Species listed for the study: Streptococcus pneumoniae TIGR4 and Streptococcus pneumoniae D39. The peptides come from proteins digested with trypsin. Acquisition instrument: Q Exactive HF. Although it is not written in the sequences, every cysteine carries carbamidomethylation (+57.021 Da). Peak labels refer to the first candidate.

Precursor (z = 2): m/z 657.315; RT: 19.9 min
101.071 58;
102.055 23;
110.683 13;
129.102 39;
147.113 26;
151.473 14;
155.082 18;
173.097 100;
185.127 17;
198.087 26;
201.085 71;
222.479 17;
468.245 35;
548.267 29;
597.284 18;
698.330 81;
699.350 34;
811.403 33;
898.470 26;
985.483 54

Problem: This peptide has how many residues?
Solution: 12 residues in total.

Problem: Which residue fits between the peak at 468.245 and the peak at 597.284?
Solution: The gap is 129.039, which matches glutamate (E), residue mass 129.043.

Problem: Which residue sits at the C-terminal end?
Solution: Lysine (K).

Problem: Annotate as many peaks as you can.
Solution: y_1 +K 147.113, y_4 +SSF 468.245, y_5 +E 597.284, y_6 +T 698.330, y_9 +SSI 985.483, b_2 +AE 201.085, y_1-H2O 129.102, y_10-H2O++ 548.267, imm Q 101.071, imm E 102.055

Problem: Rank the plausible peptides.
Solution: AEQSSITESSFK [confident, 99%]

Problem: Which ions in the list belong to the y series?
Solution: y1, y4, y5, y6 and y9.